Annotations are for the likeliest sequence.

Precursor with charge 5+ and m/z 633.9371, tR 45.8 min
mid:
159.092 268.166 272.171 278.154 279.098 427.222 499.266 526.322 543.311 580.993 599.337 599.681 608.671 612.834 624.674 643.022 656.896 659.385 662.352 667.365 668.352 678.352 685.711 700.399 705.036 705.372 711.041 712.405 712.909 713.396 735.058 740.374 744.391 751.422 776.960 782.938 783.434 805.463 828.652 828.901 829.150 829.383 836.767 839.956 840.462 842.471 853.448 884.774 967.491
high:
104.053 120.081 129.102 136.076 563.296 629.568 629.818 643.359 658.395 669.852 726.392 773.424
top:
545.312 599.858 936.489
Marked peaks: y2 (278.154); y5 (545.312); y6 (658.395); y7 (773.424); y8 (936.489); b10^2 (526.322); b11^2 (599.858); b14^2 (776.960); b15^2 (842.471); b16^3 (580.993); b17^3 (624.674); b18^3 (668.352); b20^3 (711.041); b23^3 (836.767); y1-H2O (129.102); IPG internal (268.166); YD internal (279.098); imm(M) (104.053); imm(F) (120.081); imm(Y) (136.076)
Top hit: RAERLGIAALFPKEMGMMAGVYDIPGIMK (highly likely)
PTMs: none | Elemental formula: C141H233N37O37S4 | Calculated mass: 3164.6371 Da | Mass error: +3.8 ppm | Protein match: Uncharacterized protein (Amuc_0513, B2UNY1) | Position in protein: 59-87 | Organism: Akkermansia muciniphila | Precursor neutral mass: 3164.649 Da

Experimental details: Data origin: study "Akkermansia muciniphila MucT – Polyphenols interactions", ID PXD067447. Organism of origin: Akkermansia muciniphila ATCC BAA-835. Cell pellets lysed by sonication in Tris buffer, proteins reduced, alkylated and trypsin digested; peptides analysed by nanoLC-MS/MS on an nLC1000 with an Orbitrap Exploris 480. Sample conditions: strain: MucT (ATCC BAA-835); material: cells; medium: basal medium; treatment: vehicle control; time: 12 h. Digest: trypsin. Data were collected with HCD fragmentation on Orbitrap Exploris 480.